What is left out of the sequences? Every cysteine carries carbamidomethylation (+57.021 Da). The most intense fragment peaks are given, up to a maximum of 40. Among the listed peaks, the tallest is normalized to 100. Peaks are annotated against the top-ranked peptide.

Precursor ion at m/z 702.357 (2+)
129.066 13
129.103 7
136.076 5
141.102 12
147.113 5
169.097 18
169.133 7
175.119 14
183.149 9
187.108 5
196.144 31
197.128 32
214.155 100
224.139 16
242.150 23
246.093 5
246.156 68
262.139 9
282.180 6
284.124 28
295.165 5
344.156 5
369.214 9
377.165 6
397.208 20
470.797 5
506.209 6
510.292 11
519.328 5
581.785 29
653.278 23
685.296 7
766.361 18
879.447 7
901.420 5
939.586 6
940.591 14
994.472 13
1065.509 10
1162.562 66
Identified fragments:
129.10 → y1-H2O
141.10 → internal-PA-CO
147.11 → y1
169.10 → internal-PA
214.16 → a2
224.14 → b2-H2O
242.15 → b2
262.14 → y2
282.18 → internal-IPA
284.12 → internal-PAD
377.17 → y3
397.21 → internal-IPAD
506.21 → y4
510.29 → internal-PADII
581.79 → y10++
653.28 → y5
766.36 → y6
879.45 → y7
994.47 → y8
1065.51 → y9
1162.56 → y10
Proposed peptide: QIPADIIFEDDK (secure, 99%)
PTMs: none; Bonds covered: 10 of 11; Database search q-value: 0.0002; Protein match: HIT domain-containing protein (PSYICH_LOCUS1204, A0A9P0CHC5); Location: 61-72; Taxon: Psylliodes chrysocephalus; Precursor neutral mass: 1402.699 Da

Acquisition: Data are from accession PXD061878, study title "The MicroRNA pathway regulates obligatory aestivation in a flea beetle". The sample originates from Psylliodes chrysocephalus. Conditions of this sample: material: whole body, adult females (pool of 4). Protease for the digest: trypsin. Peptides were fragmented with HCD and the spectra were recorded on Q Exactive.